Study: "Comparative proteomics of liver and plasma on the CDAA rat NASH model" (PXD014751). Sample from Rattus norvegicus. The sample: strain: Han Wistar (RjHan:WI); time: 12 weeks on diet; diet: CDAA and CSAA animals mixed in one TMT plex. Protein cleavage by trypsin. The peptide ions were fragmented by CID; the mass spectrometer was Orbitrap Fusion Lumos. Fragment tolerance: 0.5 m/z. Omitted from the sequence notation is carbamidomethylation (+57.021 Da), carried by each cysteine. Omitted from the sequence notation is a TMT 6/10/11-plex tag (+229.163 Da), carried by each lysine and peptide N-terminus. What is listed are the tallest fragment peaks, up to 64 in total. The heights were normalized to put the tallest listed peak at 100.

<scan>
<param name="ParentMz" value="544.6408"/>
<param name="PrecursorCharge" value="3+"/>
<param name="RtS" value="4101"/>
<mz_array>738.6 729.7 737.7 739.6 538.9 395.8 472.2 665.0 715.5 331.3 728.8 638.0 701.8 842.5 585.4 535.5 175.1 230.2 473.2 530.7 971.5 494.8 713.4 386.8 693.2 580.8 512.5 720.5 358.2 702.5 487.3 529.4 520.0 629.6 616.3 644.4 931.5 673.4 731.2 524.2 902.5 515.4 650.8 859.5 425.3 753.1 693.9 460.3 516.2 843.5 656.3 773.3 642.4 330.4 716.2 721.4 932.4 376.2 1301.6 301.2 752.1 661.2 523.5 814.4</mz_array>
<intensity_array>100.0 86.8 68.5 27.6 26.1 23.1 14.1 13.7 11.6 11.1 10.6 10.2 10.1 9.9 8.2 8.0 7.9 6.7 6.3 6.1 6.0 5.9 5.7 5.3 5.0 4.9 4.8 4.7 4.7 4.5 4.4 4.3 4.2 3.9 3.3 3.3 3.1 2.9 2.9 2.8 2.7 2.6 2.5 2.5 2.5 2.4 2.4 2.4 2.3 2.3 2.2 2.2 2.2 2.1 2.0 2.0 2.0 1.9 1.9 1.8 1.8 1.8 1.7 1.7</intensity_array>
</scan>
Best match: QNLQEEKER (almost certain, 99%)
Elemental formula: C63[13C]8H120N18[15N]2O23
Matched intensity: 42%
Backbone bonds with an ion: 8 of 8
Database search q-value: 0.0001
Fragment matches: 175.1 [y1], 331.3 [y3++], 358.2 [b1], 395.8 [y4++], 460.3 [y5++], 472.2 [b2], 515.4 [y6-H2O++], 524.2 [y6++], 538.9 [precursor-H2O+++], 580.8 [y7++], 585.4 [b3], 638.0 [y8++], 644.4 [y3-NH3], 665.0 [b7++], 713.4 [b4], 720.5 [b8-H2O++], 729.7 [b8++], 842.5 [b5], 843.5 [b5 iso1], 902.5 [y5-NH3], 971.5 [b6]